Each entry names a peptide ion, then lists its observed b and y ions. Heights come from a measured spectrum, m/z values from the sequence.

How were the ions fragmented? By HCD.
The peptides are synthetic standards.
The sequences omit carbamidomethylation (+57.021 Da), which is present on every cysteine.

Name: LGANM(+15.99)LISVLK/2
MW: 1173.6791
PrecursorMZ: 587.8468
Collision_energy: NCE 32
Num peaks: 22
147.113 53 y1
171.113 71 b2
242.150 19 b3
260.197 58 y2
356.193 9 b4
359.265 16 y3
410.254 8 y7^2+
446.297 100 y4
467.276 25 y8^2+
502.794 8 y9^2+
503.228 12 b5
531.305 8 y10^2+
559.381 61 y5
616.312 11 b6
672.465 52 y6
729.396 4 b7
816.428 2 b8
819.501 22 y7
915.497 3 b9
933.544 20 y8
1004.581 10 y9
1061.602 32 y10

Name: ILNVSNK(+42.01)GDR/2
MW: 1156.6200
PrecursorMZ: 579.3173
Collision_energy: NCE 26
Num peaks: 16
175.119 4 y1
227.175 32 b2
341.218 33 b3
347.167 8 y3
409.212 2 y7^2+
440.287 8 b4
466.233 11 y8^2+
517.273 4 y4
522.775 12 y9^2+
527.319 1 b5
631.316 14 y5
718.348 84 y6
811.467 2 b7
817.416 29 y7
931.459 100 y8
1044.543 12 y9

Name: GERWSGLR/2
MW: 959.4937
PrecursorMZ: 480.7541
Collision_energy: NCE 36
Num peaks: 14
175.119 100 y1
187.071 34 b2
288.203 5 y2
337.156 2 b6^2+
343.172 33 b3
345.224 26 y3
387.722 44 y6^2+
432.257 81 y4
452.243 2 y7^2+
529.252 5 b4
616.284 10 b5
618.336 100 y5
673.305 69 b6
786.389 30 b7

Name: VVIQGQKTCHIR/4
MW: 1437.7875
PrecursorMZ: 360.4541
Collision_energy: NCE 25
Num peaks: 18
175.119 10 y1
199.144 11 b2
288.203 6 y2
343.674 3 y5^2+
376.529 4 y9^3+
407.721 11 y6^2+
414.224 23 y10^3+
425.262 7 y3
447.247 4 y11^3+
471.751 3 y7^2+
500.261 100 y8^2+
564.291 75 y9^2+
585.293 10 y4
620.833 20 y10^2+
686.340 20 y5
814.435 8 y6
942.494 1 y7
999.515 1 y8

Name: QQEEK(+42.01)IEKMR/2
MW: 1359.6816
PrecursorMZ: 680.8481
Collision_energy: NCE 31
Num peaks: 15
175.119 36 y1
257.124 19 b2
306.159 32 y2
386.167 7 b3
423.747 13 y6^2+
434.254 44 y3
488.268 16 y7^2+
515.210 12 b4
552.790 14 y8^2+
563.297 82 y4
616.819 8 y9^2+
676.381 84 y5
846.487 57 y6
975.529 63 y7
1104.572 100 y8

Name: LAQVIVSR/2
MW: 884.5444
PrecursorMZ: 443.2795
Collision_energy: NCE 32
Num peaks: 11
175.119 37 y1
185.128 28 b2
237.655 5 y4^2+
262.151 25 y2
313.187 28 b3
361.219 43 y3
412.255 5 b4
474.303 100 y4
573.372 99 y5
701.430 77 y6
772.468 45 y7

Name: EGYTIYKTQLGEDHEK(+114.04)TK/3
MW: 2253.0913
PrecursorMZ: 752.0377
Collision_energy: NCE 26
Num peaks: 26
147.113 8 y1
187.071 9 b2
248.160 5 y2
350.135 9 b3
378.704 11 y5^2+
436.217 8 y6^2+
451.182 9 b4
490.298 9 y3
529.249 8 y8^2+
564.266 5 b5
585.791 8 y9^2+
619.341 10 y4
700.344 22 y11^2+
756.400 6 y5
764.392 26 y12^2+
845.923 100 y13^2+
871.427 7 y6
882.907 5 b15^2+
902.465 53 y14^2+
952.989 66 y15^2+
1034.521 12 y16^2+
1054.500 5 b17^2+
1057.491 21 y8
1063.032 5 y17^2+
1084.531 6 b9
1170.575 5 y9

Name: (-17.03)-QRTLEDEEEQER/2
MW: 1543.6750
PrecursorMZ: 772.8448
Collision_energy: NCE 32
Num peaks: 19
175.119 72 y1
268.140 40 b2
304.162 11 y2
369.188 10 b3
432.220 33 y3
482.272 9 b4
561.263 30 y4
611.315 24 b5
690.305 26 y5
726.342 100 b6
819.348 97 y6
855.384 24 b7
934.375 50 y7
984.427 30 b8
1063.417 35 y8
1113.469 34 b9
1241.528 14 b10
1277.549 25 y10
1370.571 24 b11

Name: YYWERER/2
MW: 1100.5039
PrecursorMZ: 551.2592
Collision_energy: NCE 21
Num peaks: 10
175.119 92 y1
304.162 17 y2
327.134 33 b2
388.196 23 y5^2+
460.263 64 y3
469.728 20 y6^2+
513.213 15 b3
642.256 32 b4
775.385 19 y5
927.400 100 b6